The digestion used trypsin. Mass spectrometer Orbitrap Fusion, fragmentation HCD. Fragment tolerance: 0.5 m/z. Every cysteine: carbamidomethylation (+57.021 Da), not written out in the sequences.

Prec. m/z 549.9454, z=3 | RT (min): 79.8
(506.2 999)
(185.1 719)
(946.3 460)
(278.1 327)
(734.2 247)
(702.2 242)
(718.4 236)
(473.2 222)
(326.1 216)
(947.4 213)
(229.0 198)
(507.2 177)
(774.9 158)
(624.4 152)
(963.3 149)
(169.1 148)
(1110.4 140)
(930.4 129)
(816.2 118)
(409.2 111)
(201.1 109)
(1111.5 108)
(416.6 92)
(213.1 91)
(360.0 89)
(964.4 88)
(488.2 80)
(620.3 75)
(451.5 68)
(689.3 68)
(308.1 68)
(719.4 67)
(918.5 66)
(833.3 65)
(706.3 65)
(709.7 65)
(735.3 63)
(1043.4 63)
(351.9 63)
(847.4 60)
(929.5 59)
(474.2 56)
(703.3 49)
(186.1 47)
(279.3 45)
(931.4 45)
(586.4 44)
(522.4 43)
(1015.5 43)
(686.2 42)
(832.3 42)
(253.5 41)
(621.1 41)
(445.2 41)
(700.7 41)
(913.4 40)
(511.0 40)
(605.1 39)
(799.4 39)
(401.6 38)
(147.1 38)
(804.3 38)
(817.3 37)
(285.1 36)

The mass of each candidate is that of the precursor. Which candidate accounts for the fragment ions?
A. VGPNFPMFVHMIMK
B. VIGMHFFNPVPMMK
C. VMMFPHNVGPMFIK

The answer is B. Tally of matched b and y ions: 5 for A, 25 for B and 6 for C.

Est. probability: 99%
Fragment annotation: [(147.1, "y1 +K"), (278.1, "y2 +M"), (409.2, "y3 +M"), (506.2, "y4 +P"), (253.5, "y4 2+"), (605.1, "y5 +V"), (702.2, "y6 +P"), (816.2, "y7 +N"), (963.3, "y8 +F"), (1110.4, "y9 +F"), (624.4, "y10 2+ +H"), (718.4, "y12 2+ +GM"), (774.9, "y13 2+ +I"), (213.1, "b2 +VI"), (201.1, "b4 2+ +GM"), (832.3, "b7 +HFF"), (946.3, "b8 +N"), (1043.4, "b9 +P"), (522.4, "b9 2+"), (620.3, "b11 2+ +VP"), (488.2, "y4-H2O"), (185.1, "a2"), (416.6, "b7 2+ or y10 3+"), (507.2, "y4 isotope"), (703.3, "y6 isotope"), (817.3, "y7 isotope"), (947.4, "b8 isotope"), (964.4, "y8 isotope"), (1111.5, "y9 isotope")]